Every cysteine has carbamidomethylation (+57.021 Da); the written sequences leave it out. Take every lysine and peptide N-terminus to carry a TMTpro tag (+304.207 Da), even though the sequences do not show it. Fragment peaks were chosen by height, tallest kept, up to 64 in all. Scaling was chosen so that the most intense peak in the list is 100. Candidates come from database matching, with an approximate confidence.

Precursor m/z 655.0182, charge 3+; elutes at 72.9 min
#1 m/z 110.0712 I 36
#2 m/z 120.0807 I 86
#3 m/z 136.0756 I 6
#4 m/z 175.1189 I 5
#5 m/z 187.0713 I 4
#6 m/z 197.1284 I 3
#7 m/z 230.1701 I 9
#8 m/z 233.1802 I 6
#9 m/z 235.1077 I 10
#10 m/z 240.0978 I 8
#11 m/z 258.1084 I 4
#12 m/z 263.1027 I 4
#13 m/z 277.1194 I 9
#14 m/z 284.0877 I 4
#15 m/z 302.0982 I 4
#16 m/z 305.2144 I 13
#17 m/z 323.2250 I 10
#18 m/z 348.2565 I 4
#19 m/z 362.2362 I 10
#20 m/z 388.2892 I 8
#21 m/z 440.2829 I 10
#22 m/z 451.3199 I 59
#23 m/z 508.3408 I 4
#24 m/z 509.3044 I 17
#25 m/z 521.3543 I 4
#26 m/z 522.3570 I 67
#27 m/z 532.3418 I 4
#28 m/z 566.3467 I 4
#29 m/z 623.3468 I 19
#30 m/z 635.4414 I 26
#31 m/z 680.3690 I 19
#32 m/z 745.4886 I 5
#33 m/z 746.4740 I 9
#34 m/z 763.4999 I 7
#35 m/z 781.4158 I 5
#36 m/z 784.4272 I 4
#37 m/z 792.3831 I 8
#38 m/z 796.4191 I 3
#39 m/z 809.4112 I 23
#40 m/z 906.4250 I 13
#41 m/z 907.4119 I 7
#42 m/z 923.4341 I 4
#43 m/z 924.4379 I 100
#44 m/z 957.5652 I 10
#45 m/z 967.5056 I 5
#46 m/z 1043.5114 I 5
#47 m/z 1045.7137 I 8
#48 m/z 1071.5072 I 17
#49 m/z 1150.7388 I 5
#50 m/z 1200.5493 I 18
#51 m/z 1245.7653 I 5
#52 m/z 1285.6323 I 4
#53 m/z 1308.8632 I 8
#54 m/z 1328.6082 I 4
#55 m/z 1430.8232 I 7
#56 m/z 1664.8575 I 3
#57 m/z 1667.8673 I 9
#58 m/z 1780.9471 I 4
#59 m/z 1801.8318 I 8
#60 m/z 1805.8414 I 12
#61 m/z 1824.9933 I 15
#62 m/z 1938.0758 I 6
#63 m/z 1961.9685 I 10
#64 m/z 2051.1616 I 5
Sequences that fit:
  GFNGEDFEQLAK 99%
Modifications: only the fixed ones; Molecular formula: C76[13C]14H137N17[15N]4O27; Explained intensity: 70%; Bonds covered: 11 of 11; Taxon: Rattus norvegicus; Order not fixed by the main ion series: none
Assignments: 451.3199 is y(1), 522.3570 is y(2), 635.4414 is y(3), 763.4999 is y(4), 362.2362 is b(1), 509.3044 is b(2), 623.3468 is b(3), 680.3690 is b(4), 809.4112 is b(5), 924.4379 is b(6), 1071.5072 is b(7), 1200.5493 is b(8), 1328.6082 is b(9), 745.4886 is y(4)-H2O, 746.4740 is y(4)-NH3, 792.3831 is b(5)-NH3, 906.4250 is b(6)-H2O, 907.4119 is b(6)-NH3, 781.4158 is a(5), 1043.5114 is a(7), 187.0713 is internal GE, 235.1077 is internal DF-CO, 240.0978 is internal EQ-H2O, 258.1084 is internal EQ, 263.1027 is internal DF, 277.1194 is internal FE, 284.0877 is internal GED-H2O, 302.0982 is internal GED, 120.0807 is imm F, 305.2144 is cleaved tag

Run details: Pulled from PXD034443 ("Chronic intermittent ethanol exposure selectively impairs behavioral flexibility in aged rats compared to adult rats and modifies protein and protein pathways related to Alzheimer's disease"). Biological source: Rattus norvegicus. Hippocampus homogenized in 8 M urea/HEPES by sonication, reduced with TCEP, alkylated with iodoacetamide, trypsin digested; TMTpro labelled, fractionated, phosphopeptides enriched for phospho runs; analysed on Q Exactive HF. The sample: material: hippocampus; time: aged (70 weeks old at start); tmt mix: ethanol gavage and water gavage rats; fraction: 22. Peptides were generated by digestion with trypsin. Data acquired on Q Exactive HF.